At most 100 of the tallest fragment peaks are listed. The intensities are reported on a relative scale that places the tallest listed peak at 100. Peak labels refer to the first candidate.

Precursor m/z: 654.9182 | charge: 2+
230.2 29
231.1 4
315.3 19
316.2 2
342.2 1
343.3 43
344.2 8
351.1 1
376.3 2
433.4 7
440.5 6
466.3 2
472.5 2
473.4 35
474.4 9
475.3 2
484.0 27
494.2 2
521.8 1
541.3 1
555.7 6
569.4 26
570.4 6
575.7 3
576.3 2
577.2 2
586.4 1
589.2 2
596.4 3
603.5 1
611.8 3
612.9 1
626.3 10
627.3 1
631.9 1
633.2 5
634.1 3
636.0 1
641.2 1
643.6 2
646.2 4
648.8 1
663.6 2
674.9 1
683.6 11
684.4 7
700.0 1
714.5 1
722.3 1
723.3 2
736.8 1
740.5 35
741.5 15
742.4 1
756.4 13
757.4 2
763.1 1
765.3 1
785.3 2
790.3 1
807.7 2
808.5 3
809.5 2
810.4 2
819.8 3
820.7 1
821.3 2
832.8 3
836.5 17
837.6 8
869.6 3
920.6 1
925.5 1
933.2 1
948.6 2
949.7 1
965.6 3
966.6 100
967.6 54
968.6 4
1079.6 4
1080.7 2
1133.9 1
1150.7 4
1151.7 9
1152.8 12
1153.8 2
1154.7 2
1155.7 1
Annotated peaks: 376.3 = y(1) | 473.4 = y(2) | 683.6 = y(4) | 740.5 = y(5) | 869.6 = y(6) | 966.6 = y(7) | 484.0 = y(7)(2+) | 343.3 = b(1) | 569.4 = b(3) | 626.3 = b(4) | 836.5 = b(6) | 315.3 = a(1) | 808.5 = a(6) | 474.4 = y(2) M+1 | 570.4 = b(3) M+1 | 627.3 = b(4) M+1 | 684.4 = y(4) M+1 | 741.5 = y(5) M+1 | 837.6 = b(6) M+1 | 967.6 = y(7) M+1
Putative peptide: (+229.16)-LPEGPLPK(+229.16)
Conf.: firm
Chemical formula: C56[13C]8H107N11[15N]2O15
Explained intensity: 67%
Protein: Protein AHNAK2 (AHNAK2, Q8IVF2)
Taxon: Homo sapiens
Precursor neutral mass: 1307.822 Da

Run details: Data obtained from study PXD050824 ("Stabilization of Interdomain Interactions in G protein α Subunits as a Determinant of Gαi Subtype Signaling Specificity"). Taxon: Homo sapiens. The digestion used trypsin. Setup: Orbitrap Fusion, CID. Low-resolution MS/MS; allow 0.5 m/z on fragment masses.